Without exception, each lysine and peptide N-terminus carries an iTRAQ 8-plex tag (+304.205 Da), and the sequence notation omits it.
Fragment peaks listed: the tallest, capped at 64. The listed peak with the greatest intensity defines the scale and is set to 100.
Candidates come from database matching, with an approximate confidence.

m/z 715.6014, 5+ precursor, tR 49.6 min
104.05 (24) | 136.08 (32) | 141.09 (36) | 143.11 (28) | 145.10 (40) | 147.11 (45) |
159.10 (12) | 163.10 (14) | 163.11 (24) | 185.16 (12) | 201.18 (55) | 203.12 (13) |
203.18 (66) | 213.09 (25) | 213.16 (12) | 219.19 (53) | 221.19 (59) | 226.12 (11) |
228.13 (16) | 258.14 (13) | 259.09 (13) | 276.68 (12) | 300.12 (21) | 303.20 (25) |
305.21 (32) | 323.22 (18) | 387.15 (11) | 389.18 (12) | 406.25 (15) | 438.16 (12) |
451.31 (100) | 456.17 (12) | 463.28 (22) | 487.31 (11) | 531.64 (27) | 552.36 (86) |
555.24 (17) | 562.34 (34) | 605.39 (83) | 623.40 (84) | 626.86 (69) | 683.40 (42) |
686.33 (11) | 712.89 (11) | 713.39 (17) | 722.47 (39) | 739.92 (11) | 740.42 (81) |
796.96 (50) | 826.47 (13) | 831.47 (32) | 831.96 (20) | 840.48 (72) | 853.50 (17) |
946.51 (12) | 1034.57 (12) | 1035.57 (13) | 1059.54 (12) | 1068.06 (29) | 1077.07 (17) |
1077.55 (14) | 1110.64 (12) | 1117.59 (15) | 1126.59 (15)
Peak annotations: {"451.31": "y1 +K", "552.36": "y2 +T", "276.68": "y2++", "623.40": "y3 +A", "722.47": "y4 +V", "853.50": "y5 +M", "1110.64": "y8 +SGL", "406.25": "b1 +T", "463.28": "b2 +G", "562.34": "b5++ +PMK", "626.86": "b6++ +E", "683.40": "b7++ +I", "740.42": "b8++ +N", "796.96": "b9++ +L", "840.48": "b10++ +S", "946.51": "b12++ +PD", "1077.07": "b15++ +SSS", "1126.59": "b16++ +V", "605.39": "y3-H2O", "303.20": "y3-H2O++", "831.47": "b10-H2O++", "831.96": "b10-NH3++", "1068.06": "b15-H2O++", "1117.59": "b16-H2O++", "185.16": "internal-VI-CO", "213.09": "internal-PD", "213.16": "internal-VI", "228.13": "internal-IN", "258.14": "internal-SGL", "300.12": "internal-SPD", "387.15": "internal-SPDS", "389.18": "internal-SGLM", "104.05": "immonium M", "305.21": "cleaved tag"}
Matches: {"TGPMKEINLSPDSSSVIVSGLMVATK": "near certain"}
Modifications: only the fixed ones; Molecular formula: C135[13C]21H269N38[15N]3O48S2; Calculated mass: 3572.9926 Da; Precursor error: -6.1 ppm; Cleavages seen: 17 of 25; Observed mass: 3572.971 Da

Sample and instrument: Experimental condition: organism: Mus musculus; strain: C57BL/6; material: circulating small extracellular vesicles from blood; extract: ultracentrifugation-purified small extracellular vesicles, tryptic peptides; diet: control diet and high fat diet samples mixed (iTRAQ). Proteins were digested with trypsin. The spectra were recorded on Q Exactive.